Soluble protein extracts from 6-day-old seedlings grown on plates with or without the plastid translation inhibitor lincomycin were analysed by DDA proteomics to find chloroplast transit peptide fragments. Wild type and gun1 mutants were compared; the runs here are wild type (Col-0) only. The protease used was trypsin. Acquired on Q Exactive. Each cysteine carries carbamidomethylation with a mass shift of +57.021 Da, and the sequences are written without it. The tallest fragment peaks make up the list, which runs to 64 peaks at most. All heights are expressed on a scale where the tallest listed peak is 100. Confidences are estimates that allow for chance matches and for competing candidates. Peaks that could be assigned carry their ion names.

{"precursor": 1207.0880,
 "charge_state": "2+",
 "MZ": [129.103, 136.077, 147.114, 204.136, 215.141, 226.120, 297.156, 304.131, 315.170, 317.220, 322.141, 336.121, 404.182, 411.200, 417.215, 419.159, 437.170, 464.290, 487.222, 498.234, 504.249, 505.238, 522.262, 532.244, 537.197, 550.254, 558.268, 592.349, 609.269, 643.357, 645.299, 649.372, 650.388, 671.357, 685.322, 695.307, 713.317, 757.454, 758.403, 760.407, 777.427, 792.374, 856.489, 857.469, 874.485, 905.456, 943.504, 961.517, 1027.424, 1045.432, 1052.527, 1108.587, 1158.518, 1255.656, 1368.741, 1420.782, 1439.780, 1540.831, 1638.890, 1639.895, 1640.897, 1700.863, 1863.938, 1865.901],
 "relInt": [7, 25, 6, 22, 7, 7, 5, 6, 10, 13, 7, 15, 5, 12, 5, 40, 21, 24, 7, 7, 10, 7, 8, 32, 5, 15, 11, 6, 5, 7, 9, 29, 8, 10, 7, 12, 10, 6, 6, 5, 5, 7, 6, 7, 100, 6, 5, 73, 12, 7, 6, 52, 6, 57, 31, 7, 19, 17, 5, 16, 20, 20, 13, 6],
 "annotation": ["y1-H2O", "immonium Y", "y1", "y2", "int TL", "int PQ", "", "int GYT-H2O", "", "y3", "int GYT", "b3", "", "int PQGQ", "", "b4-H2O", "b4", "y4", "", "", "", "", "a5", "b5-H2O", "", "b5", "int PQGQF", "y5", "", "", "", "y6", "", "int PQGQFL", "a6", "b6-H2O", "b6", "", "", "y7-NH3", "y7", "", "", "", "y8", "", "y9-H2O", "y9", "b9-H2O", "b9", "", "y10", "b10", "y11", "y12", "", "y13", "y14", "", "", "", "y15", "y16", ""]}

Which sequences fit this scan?
- DGYTLYCTALFFSPQGQFLGK 99%

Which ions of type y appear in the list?
y1, y2, y3, y4, y5, y6, y7, y8, y9, y10, y11, y12, y13, y14, y15 and y16.

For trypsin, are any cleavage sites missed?
No site was missed.